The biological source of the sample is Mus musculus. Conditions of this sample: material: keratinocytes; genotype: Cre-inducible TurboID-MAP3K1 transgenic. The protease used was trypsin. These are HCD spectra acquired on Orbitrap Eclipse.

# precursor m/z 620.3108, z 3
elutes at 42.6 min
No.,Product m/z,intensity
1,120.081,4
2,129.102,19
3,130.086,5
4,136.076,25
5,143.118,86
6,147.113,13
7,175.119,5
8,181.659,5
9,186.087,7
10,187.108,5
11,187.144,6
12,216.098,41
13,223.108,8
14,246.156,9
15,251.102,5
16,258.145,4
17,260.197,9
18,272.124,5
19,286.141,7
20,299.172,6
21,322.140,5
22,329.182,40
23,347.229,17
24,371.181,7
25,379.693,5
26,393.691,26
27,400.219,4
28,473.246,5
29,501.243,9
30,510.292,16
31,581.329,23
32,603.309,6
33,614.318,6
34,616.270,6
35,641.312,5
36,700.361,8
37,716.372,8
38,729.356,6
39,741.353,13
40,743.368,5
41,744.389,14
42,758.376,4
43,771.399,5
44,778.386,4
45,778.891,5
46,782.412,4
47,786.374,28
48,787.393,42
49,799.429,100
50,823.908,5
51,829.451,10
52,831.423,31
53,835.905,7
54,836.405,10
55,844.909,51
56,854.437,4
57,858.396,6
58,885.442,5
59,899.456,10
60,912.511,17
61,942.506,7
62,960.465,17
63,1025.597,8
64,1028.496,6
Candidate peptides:
1) (cam)-IDTRNELESYAYSLK (confidence 80%)
Ions assigned:
129.102 y1-H2O+
130.086 y1-NH3+
136.076 Y immonium
143.118 a1+
147.113 y1+
223.108 SY-CO internal
251.102 SY internal
258.145 a2+
260.197 y2+
286.141 b2+
322.140 SYA internal
347.229 y3+
393.691 b6++
501.243 TRNE internal
510.292 y4+
581.329 y5+
744.389 y6+
758.376 a6+
778.386 y13-H2O++
778.891 y13-NH3++
786.374 b6+
787.393 y13++
831.423 y7+
835.905 y14-H2O++
836.405 y14-NH3++
844.909 y14++
899.456 b7+
960.465 y8+
1028.496 b8+